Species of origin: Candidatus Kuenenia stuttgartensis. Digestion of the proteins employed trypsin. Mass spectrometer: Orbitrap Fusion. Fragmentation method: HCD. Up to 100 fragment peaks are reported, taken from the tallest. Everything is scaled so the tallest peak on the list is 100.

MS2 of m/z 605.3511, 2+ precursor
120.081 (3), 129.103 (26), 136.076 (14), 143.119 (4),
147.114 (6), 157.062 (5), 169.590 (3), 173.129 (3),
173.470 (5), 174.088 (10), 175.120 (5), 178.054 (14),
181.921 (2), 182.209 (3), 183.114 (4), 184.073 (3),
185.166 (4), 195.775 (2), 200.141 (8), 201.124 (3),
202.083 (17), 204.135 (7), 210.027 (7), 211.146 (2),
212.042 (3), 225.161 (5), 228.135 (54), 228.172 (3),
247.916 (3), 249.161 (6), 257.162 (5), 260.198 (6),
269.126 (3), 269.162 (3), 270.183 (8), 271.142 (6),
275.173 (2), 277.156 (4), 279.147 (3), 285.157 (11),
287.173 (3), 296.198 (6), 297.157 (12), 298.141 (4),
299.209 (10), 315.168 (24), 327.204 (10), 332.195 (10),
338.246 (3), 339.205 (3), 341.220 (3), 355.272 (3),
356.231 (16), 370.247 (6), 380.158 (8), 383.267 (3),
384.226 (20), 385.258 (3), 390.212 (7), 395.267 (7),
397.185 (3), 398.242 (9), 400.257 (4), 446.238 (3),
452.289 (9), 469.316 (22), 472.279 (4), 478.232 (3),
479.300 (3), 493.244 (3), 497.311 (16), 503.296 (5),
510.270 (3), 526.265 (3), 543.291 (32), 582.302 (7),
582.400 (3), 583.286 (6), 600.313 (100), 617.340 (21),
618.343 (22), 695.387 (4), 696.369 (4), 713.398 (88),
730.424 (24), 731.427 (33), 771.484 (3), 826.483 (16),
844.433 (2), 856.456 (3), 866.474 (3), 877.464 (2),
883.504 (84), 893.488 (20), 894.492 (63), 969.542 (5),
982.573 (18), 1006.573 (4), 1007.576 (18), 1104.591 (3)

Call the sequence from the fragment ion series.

Neutral mass 1208.688 Da (precursor m/z 605.3511, 2+).

Here is the y series, read from the C-terminus and starting from water plus a proton (19.018):
y1 147.114: +128.096 = K
y2 204.135: +57.021 = G
y3 275.173: +71.038 = A
y4 332.195: +57.022 = G
y5 446.238: +114.043 = N
y6 543.291: +97.053 = P
y7 600.313: +57.022 = G
y8 713.398: +113.085 = L/I
y9 826.483: +113.085 = L/I
y10 883.504: +57.021 = G
y11 982.573: +99.069 = V
Gap from the last y ion to MH+: 227.12 = a gap consistent with A + R, or L/I + N, or Q + V

b ions in order from the N-terminus, measured from a proton (1.007):
b(n) 228.135: +227.128 = a gap consistent with A + R, or L/I + N, or Q + V
b(n) 327.204: +99.069 = V
b(n) 384.226: +57.022 = G
b(n) 497.311: +113.085 = L/I
b(n) 1006.573: +509.262 = residues left unassigned
Gap between the last b ion and the whole peptide (MH+, less water): 185.11 = a gap consistent with G + K

Sequence with mass gaps: [227.128 Da]VGLLGPNGAGK. L = Leu or Ile.

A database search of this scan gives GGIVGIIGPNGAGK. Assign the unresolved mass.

GGI weighs 227.127, for the gap of 227.128.
The whole peptide comes to 1208.688 Da, against 1208.688 measured.

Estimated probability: 0.99
Annotation: 129.103 -> y1-H2O | 147.114 -> y1 | 200.141 -> a3 | 204.135 -> y2 | 228.135 -> b3 | 257.162 -> y3-H2O | 269.126 -> int(GPN) | 270.183 -> int(GIV) | 275.173 -> y3 | 299.209 -> a4 | 315.168 -> y4-NH3 | 327.204 -> b4 | 332.195 -> y4 | 341.220 -> int(GIIG) | 356.231 -> a5 | 383.267 -> int(IVGI) | 384.226 -> b5 | 397.185 -> int(PNGAG) | 446.238 -> y5 | 469.316 -> a6 | 479.300 -> b6-H2O | 497.311 -> b6 | 526.265 -> y6-NH3 | 543.291 -> y6 | 583.286 -> y7-NH3 | 600.313 -> y7 | 696.369 -> y8-NH3 | 713.398 -> y8 | 826.483 -> y9 | 866.474 -> y10-NH3 | 883.504 -> y10 | 982.573 -> y11 | 1006.573 -> b12